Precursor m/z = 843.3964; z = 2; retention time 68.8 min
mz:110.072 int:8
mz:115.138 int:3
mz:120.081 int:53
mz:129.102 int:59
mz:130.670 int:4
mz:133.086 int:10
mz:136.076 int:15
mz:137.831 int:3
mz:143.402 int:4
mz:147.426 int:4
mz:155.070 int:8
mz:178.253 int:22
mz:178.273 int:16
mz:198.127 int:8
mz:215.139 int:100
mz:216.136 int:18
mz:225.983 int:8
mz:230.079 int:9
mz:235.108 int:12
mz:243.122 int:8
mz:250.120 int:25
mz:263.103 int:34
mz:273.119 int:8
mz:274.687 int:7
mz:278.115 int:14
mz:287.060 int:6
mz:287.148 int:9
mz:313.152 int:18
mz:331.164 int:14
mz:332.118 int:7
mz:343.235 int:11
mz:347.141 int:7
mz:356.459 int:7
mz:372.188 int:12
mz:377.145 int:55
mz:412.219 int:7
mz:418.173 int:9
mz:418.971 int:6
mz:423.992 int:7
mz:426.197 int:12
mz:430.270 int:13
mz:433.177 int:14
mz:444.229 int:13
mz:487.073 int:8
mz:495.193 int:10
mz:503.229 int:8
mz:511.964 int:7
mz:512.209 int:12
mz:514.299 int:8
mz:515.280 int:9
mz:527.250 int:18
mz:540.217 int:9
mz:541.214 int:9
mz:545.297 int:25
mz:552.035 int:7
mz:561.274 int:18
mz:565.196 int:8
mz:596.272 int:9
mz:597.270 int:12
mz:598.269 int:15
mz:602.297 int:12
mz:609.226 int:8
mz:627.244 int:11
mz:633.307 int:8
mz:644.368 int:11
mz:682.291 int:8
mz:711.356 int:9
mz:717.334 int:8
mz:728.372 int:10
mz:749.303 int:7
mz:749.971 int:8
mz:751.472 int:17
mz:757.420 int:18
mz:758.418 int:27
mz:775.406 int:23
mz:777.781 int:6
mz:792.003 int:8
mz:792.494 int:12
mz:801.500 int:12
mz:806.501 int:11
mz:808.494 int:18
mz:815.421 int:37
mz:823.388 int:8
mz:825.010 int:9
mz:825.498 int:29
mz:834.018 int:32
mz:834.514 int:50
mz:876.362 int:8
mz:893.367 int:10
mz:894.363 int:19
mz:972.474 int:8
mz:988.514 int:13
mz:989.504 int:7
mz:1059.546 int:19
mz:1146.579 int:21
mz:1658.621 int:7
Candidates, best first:
#1 FDNYSANVMVDSKPV (confidence 0.99)
PTMs: none | Molecular formula: C74H112N18O25S | Calculated mass: 1684.7767 Da | Error: +0.9 ppm | Share of listed intensity explained: 39% | Backbone bonds with an ion: 11 of 14 | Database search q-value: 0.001 | Protein's organism: Homo sapiens | Precursor neutral mass: 1684.778 Da | Order not fixed by the main ion series: F1-D2, N7-V8, P14-V15
Ion assignments: 215.139 (y(2)), 343.235 (y(3)), 430.270 (y(4)), 545.297 (y(5)), 644.368 (y(6)), 775.406 (y(7)), 988.514 (y(9)), 1059.546 (y(10)), 1146.579 (y(11)), 263.103 (b(2)), 377.145 (b(3)), 540.217 (b(4)), 627.244 (b(5)), 609.226 (b(5)-H2O), 893.367 (b(8)-H2O), 894.363 (b(8)-NH3), 235.108 (a(2)), 273.119 (internal SAN), 313.152 (internal DSK-H2O), 331.164 (internal DSK), 372.188 (internal SANV), 433.177 (internal MVDS), 444.229 (internal NVMV), 120.081 (imm. F), 136.076 (imm. Y)

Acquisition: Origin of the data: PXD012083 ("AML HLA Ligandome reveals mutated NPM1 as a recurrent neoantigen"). Species of origin: Homo sapiens. Experimental condition: clinical group: acute myeloid leukemia; extract: HLA-bound peptides (immunoprecipitation). The peptides under study were measured in the absence of a protease digestion step. The fragments were produced by HCD.